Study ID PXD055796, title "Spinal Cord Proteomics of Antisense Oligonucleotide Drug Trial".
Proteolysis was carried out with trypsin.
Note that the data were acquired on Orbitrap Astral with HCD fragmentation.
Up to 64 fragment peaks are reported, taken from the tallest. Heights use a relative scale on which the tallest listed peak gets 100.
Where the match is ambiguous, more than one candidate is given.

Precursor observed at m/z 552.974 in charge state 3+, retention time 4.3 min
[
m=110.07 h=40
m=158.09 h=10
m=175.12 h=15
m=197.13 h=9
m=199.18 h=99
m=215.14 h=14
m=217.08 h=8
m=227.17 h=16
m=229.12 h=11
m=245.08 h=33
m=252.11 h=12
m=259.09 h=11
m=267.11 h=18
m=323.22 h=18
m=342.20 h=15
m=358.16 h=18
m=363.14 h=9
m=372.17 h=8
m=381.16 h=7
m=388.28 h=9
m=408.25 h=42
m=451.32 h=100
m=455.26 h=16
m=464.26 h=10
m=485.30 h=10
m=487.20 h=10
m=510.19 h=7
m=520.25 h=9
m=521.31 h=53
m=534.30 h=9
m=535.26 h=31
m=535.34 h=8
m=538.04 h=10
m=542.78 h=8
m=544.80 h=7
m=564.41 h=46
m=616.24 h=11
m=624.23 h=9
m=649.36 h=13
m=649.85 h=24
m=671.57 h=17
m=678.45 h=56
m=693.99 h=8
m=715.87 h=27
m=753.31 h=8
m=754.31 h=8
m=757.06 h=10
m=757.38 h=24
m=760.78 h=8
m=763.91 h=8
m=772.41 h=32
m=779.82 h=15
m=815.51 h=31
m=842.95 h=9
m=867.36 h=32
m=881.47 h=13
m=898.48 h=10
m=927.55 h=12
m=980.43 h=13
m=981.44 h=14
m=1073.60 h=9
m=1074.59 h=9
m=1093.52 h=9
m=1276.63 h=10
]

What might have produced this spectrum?
ILDEIEEHNIK[+304.2071], firm, 99%

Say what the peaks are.
immonium H at 110.07; a2 at 199.18; internal-DE-CO at 217.08; b2 at 227.17; internal-LD at 229.12; internal-DE at 245.08; internal-HN at 252.11; internal-EE at 259.09; internal-EH at 267.11; b3 at 342.20; internal-LDE at 358.16; internal-EIE at 372.17; y4 2+ at 408.25; y1 at 451.32; y5-NH3 2+ at 464.26; internal-EEHN at 510.19; y2 at 564.41; y8-H2O 2+ at 649.36; y8-NH3 2+ at 649.85; y3 at 678.45; y9 2+ at 715.87; y10-NH3 2+ at 763.91; y10 2+ at 772.41; y4 at 815.51; y6 at 1073.60; b9 at 1093.52

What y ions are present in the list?
y1, y2, y3, y4, y6, y9 and y10.